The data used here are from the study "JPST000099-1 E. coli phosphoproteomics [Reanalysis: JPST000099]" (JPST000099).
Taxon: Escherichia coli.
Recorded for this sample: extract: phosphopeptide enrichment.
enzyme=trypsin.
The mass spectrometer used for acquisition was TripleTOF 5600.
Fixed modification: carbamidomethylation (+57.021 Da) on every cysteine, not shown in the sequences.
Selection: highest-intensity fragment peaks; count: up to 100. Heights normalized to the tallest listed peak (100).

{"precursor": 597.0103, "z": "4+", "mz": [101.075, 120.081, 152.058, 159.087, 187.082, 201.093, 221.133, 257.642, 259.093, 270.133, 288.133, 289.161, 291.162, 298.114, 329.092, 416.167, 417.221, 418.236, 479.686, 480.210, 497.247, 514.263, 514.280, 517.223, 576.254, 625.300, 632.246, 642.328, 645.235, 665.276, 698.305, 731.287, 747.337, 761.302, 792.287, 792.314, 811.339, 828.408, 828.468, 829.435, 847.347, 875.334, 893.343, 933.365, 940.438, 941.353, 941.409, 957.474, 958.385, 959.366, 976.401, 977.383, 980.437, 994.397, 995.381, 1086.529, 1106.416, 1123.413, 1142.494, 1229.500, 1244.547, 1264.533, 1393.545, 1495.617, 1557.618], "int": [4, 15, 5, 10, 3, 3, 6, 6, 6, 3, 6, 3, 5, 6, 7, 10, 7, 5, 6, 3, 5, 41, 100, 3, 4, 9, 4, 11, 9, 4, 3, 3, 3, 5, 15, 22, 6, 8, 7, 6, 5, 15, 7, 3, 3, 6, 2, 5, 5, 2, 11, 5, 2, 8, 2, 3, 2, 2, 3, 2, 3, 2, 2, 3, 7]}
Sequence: DYHDNFTTFSAEEWQPQNR (99%)
PTMs: none
Molecular formula: C105H141N29O36
Share of listed intensity explained: 50%
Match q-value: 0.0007
Protein: Uncharacterized sulfatase YdeN (ydeN, P77318)
Location: 202-220
Precursor neutral mass: 2384.012 Da
Stretches of unproven order: D1-N5, S10-E13, N18-R19
Fragment matches: 120.081: F immonium; 257.642: y4²⁺; 259.093: int. EE; 289.161: y2; 417.221: y3; 497.247: y4-NH3; 514.280: y4; 625.300: y5-NH3; 642.328: y5; 645.235: b5; 792.287: b6; 828.408: y6; 875.334: b7-H2O; 893.343: b7; 940.438: y7-NH3; 976.401: b16-NH3²⁺; 994.397: b8; 1244.547: y10; 1557.618: b13